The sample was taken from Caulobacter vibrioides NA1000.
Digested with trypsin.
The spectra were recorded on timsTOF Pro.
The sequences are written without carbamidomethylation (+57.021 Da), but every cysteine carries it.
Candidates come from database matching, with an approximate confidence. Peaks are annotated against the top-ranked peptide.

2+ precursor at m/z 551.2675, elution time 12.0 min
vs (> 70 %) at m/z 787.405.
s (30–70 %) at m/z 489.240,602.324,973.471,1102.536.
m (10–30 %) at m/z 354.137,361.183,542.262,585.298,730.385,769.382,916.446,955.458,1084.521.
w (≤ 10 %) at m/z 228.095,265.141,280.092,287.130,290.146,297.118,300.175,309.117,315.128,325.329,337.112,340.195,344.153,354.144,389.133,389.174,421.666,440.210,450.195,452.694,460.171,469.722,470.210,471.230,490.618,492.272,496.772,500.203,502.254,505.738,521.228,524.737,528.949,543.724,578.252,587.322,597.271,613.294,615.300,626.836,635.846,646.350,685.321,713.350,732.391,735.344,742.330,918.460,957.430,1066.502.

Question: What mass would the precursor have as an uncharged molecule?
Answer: The expression (m/z − 1.00728) × 2 evaluates to 1100.520 Da.

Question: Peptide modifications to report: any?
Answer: Nope.

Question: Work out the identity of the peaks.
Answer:
| m/z | ion |
|---|---|
| 290.146 | y2 |
| 297.118 | b4-H2O |
| 315.128 | b4 |
| 344.153 | y3-NH3 |
| 354.144 | b5-H2O |
| 361.183 | y3 |
| 471.230 | y4-H2O |
| 489.240 | y4 |
| 542.262 | p-H2O²⁺ |
| 585.298 | y5-NH3 |
| 602.324 | y5 |
| 613.294 | b7 |
| 713.350 | y6-NH3 |
| 730.385 | y6 |
| 787.405 | y7 |
| 916.446 | y8 |
| 955.458 | y9-H2O |
| 973.471 | y9 |

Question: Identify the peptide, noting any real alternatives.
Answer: GAGEGQLQADR
Estimated confidence: 99%
Other possibilities: none in contention

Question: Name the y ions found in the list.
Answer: y2, y3, y4, y5, y6, y7, y8 and y9.

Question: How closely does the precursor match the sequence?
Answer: Using the theoretical m/z of 551.2678, one obtains an error of -0.5 ppm.